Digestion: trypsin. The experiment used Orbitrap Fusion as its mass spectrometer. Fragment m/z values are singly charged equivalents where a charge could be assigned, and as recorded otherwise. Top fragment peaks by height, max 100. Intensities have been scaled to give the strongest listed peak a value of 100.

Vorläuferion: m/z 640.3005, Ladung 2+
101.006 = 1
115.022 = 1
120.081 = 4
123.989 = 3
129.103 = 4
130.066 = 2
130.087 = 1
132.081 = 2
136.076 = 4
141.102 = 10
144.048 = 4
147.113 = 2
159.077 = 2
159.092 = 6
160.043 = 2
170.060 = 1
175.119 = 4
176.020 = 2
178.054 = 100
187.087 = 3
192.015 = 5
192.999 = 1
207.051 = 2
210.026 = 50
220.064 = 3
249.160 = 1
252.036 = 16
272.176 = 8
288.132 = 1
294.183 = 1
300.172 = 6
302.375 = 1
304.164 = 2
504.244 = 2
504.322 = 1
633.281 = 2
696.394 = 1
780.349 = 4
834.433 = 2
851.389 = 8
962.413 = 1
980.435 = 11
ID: LWEAFEAEER
How sure: 0.99
Competing matches: none in contention
Calculated monoisotopic mass: 1278.5881 Da
Matched intensity: 20%
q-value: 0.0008
Observed mass: 1278.586 Da
Stretches of unproven order: L1-W2, A7-E8
Annotated peaks:
m/z 175.119: y1 +R
m/z 304.164: y2 +E
m/z 504.244: y4 +AE
m/z 633.281: y5 +E
m/z 780.349: y6 +F
m/z 851.389: y7 +A
m/z 980.435: y8 +E
m/z 300.172: b2 +LW
m/z 962.413: y8-18
m/z 272.176: a2
m/z 120.081: imm. F
m/z 159.092: imm. W